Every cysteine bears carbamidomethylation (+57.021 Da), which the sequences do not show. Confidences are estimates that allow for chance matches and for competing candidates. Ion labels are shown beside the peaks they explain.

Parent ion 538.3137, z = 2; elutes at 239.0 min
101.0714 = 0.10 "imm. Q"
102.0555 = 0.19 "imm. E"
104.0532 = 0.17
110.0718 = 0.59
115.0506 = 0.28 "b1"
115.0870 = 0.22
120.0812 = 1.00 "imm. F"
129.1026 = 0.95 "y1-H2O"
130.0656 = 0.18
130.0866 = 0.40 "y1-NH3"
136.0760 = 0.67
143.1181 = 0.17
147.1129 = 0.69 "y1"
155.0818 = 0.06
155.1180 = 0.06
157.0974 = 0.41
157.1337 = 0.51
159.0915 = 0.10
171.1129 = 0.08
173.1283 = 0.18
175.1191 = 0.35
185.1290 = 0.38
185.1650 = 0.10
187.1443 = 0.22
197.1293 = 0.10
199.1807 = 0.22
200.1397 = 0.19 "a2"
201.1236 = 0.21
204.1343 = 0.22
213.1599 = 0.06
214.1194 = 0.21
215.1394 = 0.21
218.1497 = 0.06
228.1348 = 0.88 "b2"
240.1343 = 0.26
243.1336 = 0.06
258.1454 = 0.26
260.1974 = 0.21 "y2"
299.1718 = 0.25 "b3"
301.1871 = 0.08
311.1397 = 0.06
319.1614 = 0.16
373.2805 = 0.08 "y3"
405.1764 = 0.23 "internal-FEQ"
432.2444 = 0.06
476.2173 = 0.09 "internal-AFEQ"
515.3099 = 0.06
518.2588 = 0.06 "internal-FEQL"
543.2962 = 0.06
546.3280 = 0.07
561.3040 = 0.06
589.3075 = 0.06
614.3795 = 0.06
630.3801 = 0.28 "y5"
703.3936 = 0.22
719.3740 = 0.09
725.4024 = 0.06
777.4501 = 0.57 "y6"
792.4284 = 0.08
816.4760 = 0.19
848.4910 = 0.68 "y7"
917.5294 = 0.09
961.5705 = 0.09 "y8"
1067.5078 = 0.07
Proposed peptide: [Carbamyl]-ALAFEQLLK (0.65); alternatively [Carbamyl]-ALAFEQIIK (0.35)
The I/L forms fit the peaks equally well.
Precursor neutral mass: 1074.613 Da

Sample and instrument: The material is from Homo sapiens. Recorded for this sample: material: cell line; strain: TOV112DR. Proteins were proteolysed with trypsin. Fragmentation used: HCD.